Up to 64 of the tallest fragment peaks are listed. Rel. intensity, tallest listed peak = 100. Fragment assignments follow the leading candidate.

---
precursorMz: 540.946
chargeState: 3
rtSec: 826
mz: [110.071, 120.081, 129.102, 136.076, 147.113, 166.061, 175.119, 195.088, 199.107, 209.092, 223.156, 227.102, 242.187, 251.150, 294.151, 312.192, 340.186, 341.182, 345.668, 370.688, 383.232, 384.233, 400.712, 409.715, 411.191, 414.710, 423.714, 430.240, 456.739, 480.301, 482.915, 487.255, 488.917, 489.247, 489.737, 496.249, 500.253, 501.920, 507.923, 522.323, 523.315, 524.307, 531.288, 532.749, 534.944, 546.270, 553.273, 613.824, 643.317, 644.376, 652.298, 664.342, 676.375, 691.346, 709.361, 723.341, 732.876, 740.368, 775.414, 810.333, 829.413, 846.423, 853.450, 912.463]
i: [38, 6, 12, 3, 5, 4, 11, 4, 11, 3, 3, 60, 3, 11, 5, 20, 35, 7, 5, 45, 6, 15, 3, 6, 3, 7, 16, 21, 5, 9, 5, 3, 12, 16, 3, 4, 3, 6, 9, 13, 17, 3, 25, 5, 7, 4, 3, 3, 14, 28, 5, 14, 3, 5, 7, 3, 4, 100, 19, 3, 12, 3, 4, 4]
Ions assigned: 110.071 is imm(H) | 129.102 is a2 | 175.119 is y1 | 294.151 is b3 | 312.192 is int(LTP) | 414.710 is b8-H2O 2+ | 423.714 is b8 2+ | 430.240 is y4 | 456.739 is y8 2+ | 488.917 is y13 3+ | 489.247 is y13 3+ iso1 | 500.253 is y9 2+ | 507.923 is y14 3+ | 531.288 is y5 | 534.944 is precursor-H2O 3+ | 613.824 is y11 2+ | 644.376 is y6 | 664.342 is y12 2+ | 691.346 is b7-H2O | 709.361 is b7 | 732.876 is y13 2+ | 775.414 is y7 | 846.423 is b8 | 912.463 is y8
First choice: VGHTNISHMLTPTGR (99%)
PTMs: none; Share of listed intensity explained: 39%; Backbone bonds with an ion: 11 of 14; Protein's organism: Scophthalmus maximus; Neutral mass: 1619.816 Da

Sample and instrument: Biological source: Scophthalmus maximus. Recorded for this sample: material: liver lipid droplets; time: 48 hours post-injection; treatment: PBS injection (control). The proteins had been digested by trypsin. The instrument in this experiment was Q Exactive HF; ions were fragmented by HCD.